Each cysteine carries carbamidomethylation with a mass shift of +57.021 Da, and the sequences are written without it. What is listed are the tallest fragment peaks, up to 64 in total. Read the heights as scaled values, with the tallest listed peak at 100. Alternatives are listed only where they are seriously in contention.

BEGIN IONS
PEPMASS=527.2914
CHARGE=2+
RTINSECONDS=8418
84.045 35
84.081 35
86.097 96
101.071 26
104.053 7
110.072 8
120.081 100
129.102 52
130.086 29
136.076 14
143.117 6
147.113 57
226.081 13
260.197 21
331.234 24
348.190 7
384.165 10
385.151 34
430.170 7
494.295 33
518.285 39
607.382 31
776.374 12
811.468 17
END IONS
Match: QNGFLYAIK
Est. probability: 99%
Mods: none | Formula: C50H76N12O13 | Calculated monoisotopic mass: 1052.5655 Da | Backbone bonds with an ion: 6 of 8 | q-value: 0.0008 | Protein: DUF2782 domain-containing protein (PP_0122, Q88RK7) | Position in protein: 48-56 | Species: Pseudomonas putida | Neutral mass: 1052.568 Da | Order not shown by the fragments: Q1-N2, G3-F4
Fragment annotation: [(84.045, "Q-NH3 immonium"), (84.081, "K-NH3 immonium"), (86.097, "L/I immonium"), (101.071, "a1"), (120.081, "F immonium"), (129.102, "y1-H2O"), (130.086, "y1-NH3"), (136.076, "Y immonium"), (147.113, "y1"), (226.081, "b2-NH3"), (260.197, "y2"), (331.234, "y3"), (348.190, "internal LYA"), (430.170, "b4-NH3"), (494.295, "y4"), (518.285, "precursor-H2O++"), (607.382, "y5"), (776.374, "b7-H2O"), (811.468, "y7")]

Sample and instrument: Sample species: Pseudomonas putida KT2440. Conditions of this sample: strain: PaW85 (KT2440 isogenic); material: whole cells; genotype: rluA deletion; medium: M9 glucose + casamino acids; time: mid-log phase. Digestion: trypsin. For these measurements the instrument was LTQ Orbitrap XL.